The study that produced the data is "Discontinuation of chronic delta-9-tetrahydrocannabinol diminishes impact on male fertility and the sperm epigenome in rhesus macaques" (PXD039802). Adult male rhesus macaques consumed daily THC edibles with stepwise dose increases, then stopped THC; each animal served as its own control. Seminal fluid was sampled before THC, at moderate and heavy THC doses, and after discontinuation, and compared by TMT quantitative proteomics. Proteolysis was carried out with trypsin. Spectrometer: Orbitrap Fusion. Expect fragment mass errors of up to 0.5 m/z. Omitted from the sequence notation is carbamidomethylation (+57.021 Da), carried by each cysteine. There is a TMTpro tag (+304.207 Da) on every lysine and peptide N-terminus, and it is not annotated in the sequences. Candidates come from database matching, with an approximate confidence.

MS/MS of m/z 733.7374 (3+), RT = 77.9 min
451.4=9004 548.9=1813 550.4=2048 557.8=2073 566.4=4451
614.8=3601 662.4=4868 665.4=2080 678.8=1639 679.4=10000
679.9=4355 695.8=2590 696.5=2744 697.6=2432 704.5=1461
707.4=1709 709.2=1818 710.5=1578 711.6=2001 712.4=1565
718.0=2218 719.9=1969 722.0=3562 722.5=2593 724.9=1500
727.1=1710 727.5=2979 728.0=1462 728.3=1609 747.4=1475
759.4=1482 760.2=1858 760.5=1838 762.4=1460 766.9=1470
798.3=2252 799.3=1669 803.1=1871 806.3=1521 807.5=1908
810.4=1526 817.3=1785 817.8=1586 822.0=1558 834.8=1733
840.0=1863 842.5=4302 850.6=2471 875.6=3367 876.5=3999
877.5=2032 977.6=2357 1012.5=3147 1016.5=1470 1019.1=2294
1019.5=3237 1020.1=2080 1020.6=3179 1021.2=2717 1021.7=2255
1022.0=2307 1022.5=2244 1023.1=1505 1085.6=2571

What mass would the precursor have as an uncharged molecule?
With 1.00728 as the proton mass, (m/z − 1.00728) × 3 = 2198.190 Da.

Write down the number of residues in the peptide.
Its length is 13 residues.

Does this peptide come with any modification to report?
No, there is none to report.

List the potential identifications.
1. VLMVETHNEIYDK, secure, 99%

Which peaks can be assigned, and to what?
y1 451.4, y2 566.4, y4 842.5, y6 1085.6, y8²⁺ 662.4, b4 747.4, b5 876.5, b6 977.6, b7²⁺ 557.8, b8²⁺ 614.8, b9²⁺ 679.4, y9²⁺ or b10-H2O²⁺ 727.1, b5 isotope 877.5

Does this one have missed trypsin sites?
No missed cleavages.

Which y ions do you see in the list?
y1, y2, y4, y6 and y8.